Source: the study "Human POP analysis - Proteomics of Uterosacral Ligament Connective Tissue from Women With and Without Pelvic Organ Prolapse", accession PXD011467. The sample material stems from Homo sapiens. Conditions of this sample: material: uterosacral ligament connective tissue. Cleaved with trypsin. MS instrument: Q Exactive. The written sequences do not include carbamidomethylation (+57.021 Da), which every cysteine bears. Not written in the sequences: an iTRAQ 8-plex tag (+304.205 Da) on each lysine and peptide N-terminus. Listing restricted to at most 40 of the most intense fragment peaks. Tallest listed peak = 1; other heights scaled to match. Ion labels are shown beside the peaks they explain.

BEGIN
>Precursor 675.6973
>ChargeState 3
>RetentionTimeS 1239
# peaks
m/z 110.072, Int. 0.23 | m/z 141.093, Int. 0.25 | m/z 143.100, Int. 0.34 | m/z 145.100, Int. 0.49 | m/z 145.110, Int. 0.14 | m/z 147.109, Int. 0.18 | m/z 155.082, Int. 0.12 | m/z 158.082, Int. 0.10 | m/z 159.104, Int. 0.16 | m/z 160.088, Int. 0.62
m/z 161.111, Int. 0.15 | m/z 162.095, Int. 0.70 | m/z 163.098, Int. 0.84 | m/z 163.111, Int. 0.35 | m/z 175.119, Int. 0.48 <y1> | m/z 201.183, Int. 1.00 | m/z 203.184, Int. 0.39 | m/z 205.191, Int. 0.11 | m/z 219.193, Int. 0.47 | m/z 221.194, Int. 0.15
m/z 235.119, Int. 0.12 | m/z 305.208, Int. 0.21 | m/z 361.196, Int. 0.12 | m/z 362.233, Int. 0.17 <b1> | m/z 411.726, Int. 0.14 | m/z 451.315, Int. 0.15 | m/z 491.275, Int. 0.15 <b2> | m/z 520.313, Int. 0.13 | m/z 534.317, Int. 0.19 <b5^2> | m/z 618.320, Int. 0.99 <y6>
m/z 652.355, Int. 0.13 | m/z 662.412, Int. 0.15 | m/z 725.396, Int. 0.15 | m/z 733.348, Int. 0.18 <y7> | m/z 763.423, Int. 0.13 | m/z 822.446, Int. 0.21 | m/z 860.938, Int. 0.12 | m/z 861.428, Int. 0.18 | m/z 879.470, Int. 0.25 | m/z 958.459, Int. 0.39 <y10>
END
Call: GESGKPGAN[Deamidated]GLSGER (prob. 90%)
Molecular formula: C70[13C]14H141N25[15N]2O30 | Monoisotopic mass: 2024.0748 Da | Precursor mass error: -2.3 ppm | Backbone bonds with an ion: 6 of 14 | From protein: Collagen alpha-1(III) chain (COL3A1, P02461) | Position in protein: 978-992 | Species: Homo sapiens | Observed mass: 2024.070 Da